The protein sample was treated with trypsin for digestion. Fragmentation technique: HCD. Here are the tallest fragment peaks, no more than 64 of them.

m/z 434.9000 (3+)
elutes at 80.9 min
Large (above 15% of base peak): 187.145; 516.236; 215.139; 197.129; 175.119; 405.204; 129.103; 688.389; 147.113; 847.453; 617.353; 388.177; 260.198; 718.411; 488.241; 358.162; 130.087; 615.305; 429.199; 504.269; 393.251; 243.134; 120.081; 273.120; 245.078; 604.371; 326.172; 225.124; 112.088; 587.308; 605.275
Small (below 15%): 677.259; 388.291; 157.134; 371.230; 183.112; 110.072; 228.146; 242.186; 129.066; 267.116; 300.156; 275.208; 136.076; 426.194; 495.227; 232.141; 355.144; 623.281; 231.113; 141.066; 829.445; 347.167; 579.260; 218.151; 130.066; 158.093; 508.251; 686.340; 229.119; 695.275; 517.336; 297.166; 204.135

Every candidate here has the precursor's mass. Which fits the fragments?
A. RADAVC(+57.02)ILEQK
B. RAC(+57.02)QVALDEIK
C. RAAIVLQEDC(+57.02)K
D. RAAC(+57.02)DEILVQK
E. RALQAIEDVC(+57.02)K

B, sequence RAC(+57.02)QVALDEIK. The number of matched b and y ions is 2 for A, 10 for B, 2 for C, 2 for D and 2 for E.

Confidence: confident, 99%
Labelled peaks:
112.088 → R-NH3 immonium
129.103 → y1-H2O+
130.087 → y1-NH3+
147.113 → y1+
228.146 → b2+
242.186 → y2-H2O+
260.198 → y2+
300.156 → internal ALD
358.162 → internal LDE
371.230 → y3-H2O+
388.177 → b3+
429.199 → internal ALDE
488.241 → a4+
504.269 → y4+
516.236 → b4+
587.308 → a5+
615.305 → b5+
617.353 → y5+
686.340 → b6+
688.389 → y6+